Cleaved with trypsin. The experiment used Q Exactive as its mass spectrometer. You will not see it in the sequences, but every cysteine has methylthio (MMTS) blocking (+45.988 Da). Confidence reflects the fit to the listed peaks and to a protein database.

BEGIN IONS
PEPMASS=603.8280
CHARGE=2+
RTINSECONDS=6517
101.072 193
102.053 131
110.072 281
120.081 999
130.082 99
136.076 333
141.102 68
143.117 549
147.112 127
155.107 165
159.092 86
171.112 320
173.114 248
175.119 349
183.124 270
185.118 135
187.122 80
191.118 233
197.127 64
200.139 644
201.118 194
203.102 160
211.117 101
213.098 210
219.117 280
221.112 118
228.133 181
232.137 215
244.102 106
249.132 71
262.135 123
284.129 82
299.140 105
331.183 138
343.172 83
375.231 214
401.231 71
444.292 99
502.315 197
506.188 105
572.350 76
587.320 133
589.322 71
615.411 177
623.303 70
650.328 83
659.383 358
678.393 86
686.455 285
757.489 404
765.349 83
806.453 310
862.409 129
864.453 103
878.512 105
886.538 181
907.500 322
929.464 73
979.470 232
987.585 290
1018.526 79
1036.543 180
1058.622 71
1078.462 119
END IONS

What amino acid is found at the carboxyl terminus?
Arginine (R)

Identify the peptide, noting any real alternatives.
- GLETFSQLVGR (secure, 99%)

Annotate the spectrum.
* 101.072 = Imm-Q
* 102.053 = Imm-E
* 120.081 = Imm-F
* 143.117 = a2
* 171.112 = b2
* 175.119 = y1
* 232.137 = y2
* 444.292 = y4
* 572.350 = y5
* 659.383 = y6
* 806.453 = y7
* 907.500 = y8
* 1018.526 = y9-H2O
* 1036.543 = y9
Probably mixed in: FATEAAITILR (2+), giving y6 686.455, y7 757.489, y8 886.538, y9 987.585, y10 1058.622